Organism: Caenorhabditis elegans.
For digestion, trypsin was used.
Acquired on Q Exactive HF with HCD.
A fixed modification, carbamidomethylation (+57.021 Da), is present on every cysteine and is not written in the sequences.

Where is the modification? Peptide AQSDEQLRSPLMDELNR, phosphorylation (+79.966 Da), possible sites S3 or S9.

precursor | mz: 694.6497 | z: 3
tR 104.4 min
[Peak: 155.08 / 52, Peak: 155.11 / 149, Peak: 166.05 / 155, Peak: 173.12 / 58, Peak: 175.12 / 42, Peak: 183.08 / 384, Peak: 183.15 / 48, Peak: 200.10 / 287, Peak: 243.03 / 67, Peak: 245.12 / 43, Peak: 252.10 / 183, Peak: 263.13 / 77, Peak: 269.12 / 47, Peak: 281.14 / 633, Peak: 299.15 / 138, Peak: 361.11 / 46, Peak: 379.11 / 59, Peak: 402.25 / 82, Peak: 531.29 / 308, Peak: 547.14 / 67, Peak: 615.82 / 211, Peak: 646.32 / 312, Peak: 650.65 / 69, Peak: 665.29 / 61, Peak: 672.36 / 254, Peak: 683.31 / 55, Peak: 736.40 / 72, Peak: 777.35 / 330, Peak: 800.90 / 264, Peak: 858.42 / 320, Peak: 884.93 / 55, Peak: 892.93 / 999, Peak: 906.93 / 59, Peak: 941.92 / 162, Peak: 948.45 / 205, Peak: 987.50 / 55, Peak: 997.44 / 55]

The answer is S3, corresponding to AQS[Phospho]DEQLRSPLMDELNR. The observation of y11(2+) at 672.36, y13(2+) at 800.90 and y14(2+) at 858.42 is consistent with S3 and inconsistent with S9.

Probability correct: 99%
Explained peaks: 175.12 -> y1, 183.08 -> b2-NH3, 200.10 -> b2, 269.12 -> b3-H3PO4, 402.25 -> y3, 531.29 -> y4, 615.82 -> y10(2+), 646.32 -> y5, 672.36 -> y11(2+), 736.40 -> y12(2+), 777.35 -> y6, 800.90 -> y13(2+), 858.42 -> y14(2+), 892.93 -> y15-H3PO4(2+), 941.92 -> y15(2+), 987.50 -> y8, 997.44 -> y16-NH3(2+)